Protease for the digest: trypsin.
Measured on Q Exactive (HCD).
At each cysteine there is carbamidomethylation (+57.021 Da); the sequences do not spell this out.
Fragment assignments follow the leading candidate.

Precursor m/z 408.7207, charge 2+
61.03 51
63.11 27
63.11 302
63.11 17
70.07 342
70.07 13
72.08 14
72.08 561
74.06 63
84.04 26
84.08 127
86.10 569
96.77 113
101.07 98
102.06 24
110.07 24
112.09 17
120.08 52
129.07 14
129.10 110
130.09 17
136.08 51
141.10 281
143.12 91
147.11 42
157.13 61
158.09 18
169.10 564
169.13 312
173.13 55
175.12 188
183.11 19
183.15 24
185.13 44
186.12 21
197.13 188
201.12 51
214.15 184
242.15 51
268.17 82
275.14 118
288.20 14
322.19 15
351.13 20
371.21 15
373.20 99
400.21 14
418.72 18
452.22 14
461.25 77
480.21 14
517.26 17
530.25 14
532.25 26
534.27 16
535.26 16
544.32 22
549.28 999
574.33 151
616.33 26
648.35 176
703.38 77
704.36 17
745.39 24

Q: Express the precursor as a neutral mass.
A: 815.427 Da, the result of (m/z minus 1.00728) times 2.

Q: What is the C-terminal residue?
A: Arginine (R).

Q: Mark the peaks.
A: 175.12 -> y1 +R | 452.22 -> y3 +NY | 549.28 -> y4 +P | 275.14 -> y4++ | 648.35 -> y5 +V | 745.39 -> y6 +P | 373.20 -> y6++ | 169.10 -> b2 +AP | 268.17 -> b3 +V | 158.09 -> y1-NH3 | 532.25 -> y4-NH3 | 461.25 -> b5-H2O | 141.10 -> a2 | 169.13 -> int PV-CO | 197.13 -> int PV | 70.07 -> Imm-P | 72.08 -> Imm-V | 112.09 -> Imm-R-NH3 | 136.08 -> Imm-Y

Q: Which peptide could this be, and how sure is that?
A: APVPNYR
Match probability: 95%

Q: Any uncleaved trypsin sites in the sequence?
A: The peptide contains none.

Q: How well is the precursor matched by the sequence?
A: The computed m/z is 408.7218; the error is therefore -2.6 ppm.

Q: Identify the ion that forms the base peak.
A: It is y4 at m/z 549.28: the last 4 residues (PNYR), charge 1+.